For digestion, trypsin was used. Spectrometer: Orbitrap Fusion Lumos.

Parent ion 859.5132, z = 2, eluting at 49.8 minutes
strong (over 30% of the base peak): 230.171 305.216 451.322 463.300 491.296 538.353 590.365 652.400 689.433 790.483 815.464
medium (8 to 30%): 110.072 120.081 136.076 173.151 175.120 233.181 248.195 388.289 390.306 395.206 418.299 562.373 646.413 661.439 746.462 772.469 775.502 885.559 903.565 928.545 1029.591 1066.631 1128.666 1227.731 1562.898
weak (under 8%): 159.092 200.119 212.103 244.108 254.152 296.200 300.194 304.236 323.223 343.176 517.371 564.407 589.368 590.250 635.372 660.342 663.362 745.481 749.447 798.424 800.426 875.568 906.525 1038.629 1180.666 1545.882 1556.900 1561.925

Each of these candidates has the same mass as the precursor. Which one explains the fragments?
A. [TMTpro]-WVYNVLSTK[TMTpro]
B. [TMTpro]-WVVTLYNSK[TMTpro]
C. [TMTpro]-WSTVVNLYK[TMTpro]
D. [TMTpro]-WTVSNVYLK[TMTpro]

The answer is B, [TMTpro]-WVVTLYNSK[TMTpro]. Compare the matched b and y ions: 5 for A, 15 for B, 3 for C and 4 for D.

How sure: very high
Fragment annotation: 136.076 (imm. Y), 159.092 (imm. W), 300.194 (internal VVT), 305.216 (whole tag), 451.322 (y1), 463.300 (a1), 491.296 (b1), 538.353 (y2), 562.373 (a2), 590.365 (b2), 635.372 (y3-NH3), 652.400 (y3), 661.439 (a3), 689.433 (b3), 772.469 (b4-H2O), 790.483 (b4), 815.464 (y4), 875.568 (a5), 885.559 (b5-H2O), 903.565 (b5), 928.545 (y5), 1029.591 (y6), 1038.629 (a6), 1066.631 (b6), 1128.666 (y7), 1180.666 (b7), 1227.731 (y8)